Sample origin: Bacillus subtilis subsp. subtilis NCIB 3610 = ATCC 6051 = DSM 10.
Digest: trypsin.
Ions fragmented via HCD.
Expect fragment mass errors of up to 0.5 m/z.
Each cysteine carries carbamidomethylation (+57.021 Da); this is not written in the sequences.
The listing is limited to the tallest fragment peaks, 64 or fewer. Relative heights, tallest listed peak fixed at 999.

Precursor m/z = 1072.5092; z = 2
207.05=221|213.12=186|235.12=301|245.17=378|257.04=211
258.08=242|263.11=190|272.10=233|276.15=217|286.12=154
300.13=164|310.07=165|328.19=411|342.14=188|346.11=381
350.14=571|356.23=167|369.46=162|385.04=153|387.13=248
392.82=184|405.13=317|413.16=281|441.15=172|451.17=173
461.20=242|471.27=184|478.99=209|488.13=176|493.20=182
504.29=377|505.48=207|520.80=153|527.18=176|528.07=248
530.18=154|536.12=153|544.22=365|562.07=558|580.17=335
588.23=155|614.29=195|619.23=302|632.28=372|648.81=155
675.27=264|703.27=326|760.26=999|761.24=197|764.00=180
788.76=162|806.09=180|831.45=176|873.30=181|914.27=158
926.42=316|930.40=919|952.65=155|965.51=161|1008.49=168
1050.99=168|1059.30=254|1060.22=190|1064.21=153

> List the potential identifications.
SFDETISASFEGIGAQVEEK
Confidence: very strong, 99%

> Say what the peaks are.
207.05  a2
235.12  b2
258.08  y2-18
276.15  y2
350.14  b3
387.13  y3-18
405.13  y3
451.17  a4
461.20  b4-18
478.99  b4
504.29  y4
530.18  y10^2
562.07  b5-18
580.17  b5
614.29  y5-18
632.28  y5
675.27  b6-18
703.27  y6
760.26  y7
761.24  y7 iso1
873.30  y8
930.40  y9

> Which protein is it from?
Carboxy-terminal processing protease CtpA (ctpA, O34666), residues 94 to 113.

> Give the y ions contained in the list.
y2, y3, y4, y5, y6, y7, y8, y9 and y10.

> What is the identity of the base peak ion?
The peak at m/z 760.26 is assigned to y7, which represents the last 7 residues (GAQVEEK), charge 1+.